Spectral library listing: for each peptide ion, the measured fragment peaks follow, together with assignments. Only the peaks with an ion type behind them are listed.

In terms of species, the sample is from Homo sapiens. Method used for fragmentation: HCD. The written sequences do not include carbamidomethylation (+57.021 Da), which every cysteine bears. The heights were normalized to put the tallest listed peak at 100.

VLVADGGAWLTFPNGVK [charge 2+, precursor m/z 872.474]
120.081 3 Imm-F
129.102 3 y1-H2O
130.087 2 y1-NH3
143.117 2 int(VA-CO)
171.112 5 int(VA)
185.165 47 a2
213.159 100 b2
230.077 3 int(DGG)
269.124 4 int(PNG)
284.196 6 int(LVA)
286.137 5 int(VAD)
312.228 22 b3
368.191 4 int(PNGV)
383.265 4 b4
417.246 3 y4
497.270 5 y5-NH3
498.291 5 b5
514.299 91 y5
661.365 35 y6
683.367 4 b8
762.414 46 y7
875.496 44 y8
1061.576 50 y9
1189.634 12 y11
1246.662 34 y12
1361.684 38 y13
1432.718 38 y14
1531.795 14 y15
Conf.: 0.99

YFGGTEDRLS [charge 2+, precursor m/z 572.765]
102.055 5 Imm-E
120.080 53 Imm-F
136.075 100 Imm-Y
201.123 5 y2-H2O
205.097 3 int(FG)
219.133 2 y2
283.142 76 a2
311.138 9 b2
368.158 2 b3
375.233 9 y3
490.260 8 y4
720.347 4 y6
777.370 10 y7
816.378 9 y8-H2O
817.365 3 y8-NH3
834.391 92 y8
981.460 16 y9
Conf.: 0.99

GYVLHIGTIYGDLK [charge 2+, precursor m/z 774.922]
110.072 39 Imm-H
129.102 37 y1-H2O
130.086 14 y1-NH3
136.076 42 Imm-Y
147.113 31 y1
185.165 7 int(VL-CO)
193.097 20 a2
213.160 8 int(VL)
221.092 51 b2
223.155 14 int(LH-CO)
249.160 20 int(IY-CO)
251.150 30 int(LH)
260.197 46 y2
277.155 13 int(IY)
320.160 61 b3
336.118 9 int(YGD)
350.219 8 int(VLH)
364.234 8 int(LHI)
432.246 18 y4
542.308 32 a5
558.805 45 y10 2+
570.303 55 b5
595.311 27 y5
655.396 11 a6
664.879 9 y12 2+
683.389 36 b6
708.391 10 y6
766.418 13 precursor-NH3 2+
809.443 8 y7
841.461 10 b8
866.461 100 y8
936.531 11 b9-H2O
954.536 7 b9
979.547 76 y9
1116.605 58 y10
1229.684 21 y11
1289.657 26 b12
Conf.: 0.99